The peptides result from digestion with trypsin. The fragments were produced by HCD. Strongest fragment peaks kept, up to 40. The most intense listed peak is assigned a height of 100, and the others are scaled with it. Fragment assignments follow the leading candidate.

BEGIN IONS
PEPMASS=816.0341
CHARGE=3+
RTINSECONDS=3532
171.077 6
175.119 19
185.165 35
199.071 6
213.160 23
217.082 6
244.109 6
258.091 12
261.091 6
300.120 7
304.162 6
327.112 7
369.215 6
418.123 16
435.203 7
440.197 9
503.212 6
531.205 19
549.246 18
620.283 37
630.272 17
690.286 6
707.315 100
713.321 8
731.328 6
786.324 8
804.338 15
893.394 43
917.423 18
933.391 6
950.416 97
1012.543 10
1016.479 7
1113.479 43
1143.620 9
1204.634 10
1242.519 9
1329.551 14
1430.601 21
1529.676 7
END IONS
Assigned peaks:
m/z 707.315: y6+
m/z 950.416: y8+
m/z 1113.479: y9+
m/z 893.394: y7+
m/z 620.283: y5+
m/z 185.165: a2+
m/z 213.160: b2+
m/z 1430.601: y12+
m/z 175.119: y1+
m/z 531.205: internal-PC[Carbamidomethyl]C[Carbamidomethyl]I
m/z 549.246: y4+
m/z 917.423: b8+
m/z 630.272: internal-PC[Carbamidomethyl]C[Carbamidomethyl]IV
m/z 418.123: internal-PC[Carbamidomethyl]C[Carbamidomethyl]
m/z 804.338: b7+
m/z 1329.551: y11+
m/z 258.091: internal-PC[Carbamidomethyl]
m/z 1242.519: y10+
m/z 786.324: b7-H2O+
m/z 435.203: y3+
m/z 1529.676: y13+
m/z 690.286: y6-NH3+
m/z 217.082: internal-SE
m/z 199.071: internal-SE-H2O
m/z 304.162: y2+
m/z 261.091: internal-ME
m/z 933.391: y8-NH3+
m/z 369.215: b4-H2O+
m/z 244.109: internal-GW
Putative peptide: LVSSPC[Carbamidomethyl]C[Carbamidomethyl]IVTSEYGWSANMER - 99%
Calculated monoisotopic mass: 2445.0763 Da | Backbone bonds with an ion: 15 of 20 | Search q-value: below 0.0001 | Neutral mass: 2445.080 Da | Order taken from the database: L1-V2, S3-C7